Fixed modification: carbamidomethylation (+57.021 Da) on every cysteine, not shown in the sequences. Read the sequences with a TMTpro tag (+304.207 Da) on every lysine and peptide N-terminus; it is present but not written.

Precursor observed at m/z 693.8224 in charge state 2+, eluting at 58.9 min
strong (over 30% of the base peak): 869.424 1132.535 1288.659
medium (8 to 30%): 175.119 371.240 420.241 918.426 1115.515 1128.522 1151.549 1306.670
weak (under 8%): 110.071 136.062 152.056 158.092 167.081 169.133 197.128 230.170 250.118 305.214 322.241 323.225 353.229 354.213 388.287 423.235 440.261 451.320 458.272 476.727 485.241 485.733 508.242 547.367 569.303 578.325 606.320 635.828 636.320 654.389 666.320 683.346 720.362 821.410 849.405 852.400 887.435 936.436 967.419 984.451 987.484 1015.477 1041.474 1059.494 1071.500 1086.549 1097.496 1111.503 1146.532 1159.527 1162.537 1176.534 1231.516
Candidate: DWNES(+79.97)PVR
Reliability: 0.99
Other possibilities: n/a
Monoisotopic mass: 1385.6301 Da | Precursor error: +0.1 ppm | Matched intensity: 27% | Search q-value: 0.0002 | Organism: Mus musculus
Peak annotations: 158.092 is y1-NH3, 175.119 is y1, 305.214 is whole tag, 353.229 is y3-H2O, 354.213 is y3-NH3, 371.240 is y3, 420.241 is b1, 440.261 is y4-H3PO4, 569.303 is y5-H3PO4, 578.325 is a2, 606.320 is b2, 683.346 is y6-H3PO4, 720.362 is b3, 821.410 is a4, 849.405 is b4, 869.424 is y7-H3PO4, 918.426 is b5-H3PO4, 1015.477 is b6-H3PO4

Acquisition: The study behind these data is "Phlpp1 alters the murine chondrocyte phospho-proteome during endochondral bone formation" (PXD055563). Origin (species): Mus musculus. Experimental condition: material: chondrocytes; extract: phosphopeptide enriched (Fe-NTA); fraction: 08. The enzyme used for digestion was trypsin. Spectra from Orbitrap Fusion Lumos.